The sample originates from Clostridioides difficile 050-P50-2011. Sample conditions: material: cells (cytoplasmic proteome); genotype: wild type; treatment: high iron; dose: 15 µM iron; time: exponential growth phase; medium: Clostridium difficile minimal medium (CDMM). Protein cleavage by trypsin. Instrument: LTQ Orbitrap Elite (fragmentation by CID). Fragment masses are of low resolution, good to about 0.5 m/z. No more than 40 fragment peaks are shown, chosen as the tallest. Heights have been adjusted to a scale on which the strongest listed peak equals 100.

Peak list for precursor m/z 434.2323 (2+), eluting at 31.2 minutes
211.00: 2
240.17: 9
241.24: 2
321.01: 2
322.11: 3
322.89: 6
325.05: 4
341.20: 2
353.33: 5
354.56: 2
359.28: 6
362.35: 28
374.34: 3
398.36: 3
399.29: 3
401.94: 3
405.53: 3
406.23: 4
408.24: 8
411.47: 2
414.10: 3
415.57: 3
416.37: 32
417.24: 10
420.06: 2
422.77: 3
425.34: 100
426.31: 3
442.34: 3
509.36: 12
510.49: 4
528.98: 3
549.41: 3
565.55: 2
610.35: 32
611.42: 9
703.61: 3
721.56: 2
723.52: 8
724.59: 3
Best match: GSLTTGGFK
Confidence in the match: 0.99
Mods: none
Precursor error: +0.3 ppm
Explained intensity: 67%
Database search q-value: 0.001
Neutral mass: 866.450 Da
Order not fixed by the main ion series: G1-S2, G6-F8
Annotation: b3-H2O 240.17, b4-H2O 341.20, b4 359.28, y7(2+) 362.35, y4 408.24, prec-H2O(2+) 425.34, b5-H2O 442.34, y5 509.36, y5 13C 510.49, y6 610.35, y6 13C 611.42, b8 721.56, y7 723.52, y7 13C 724.59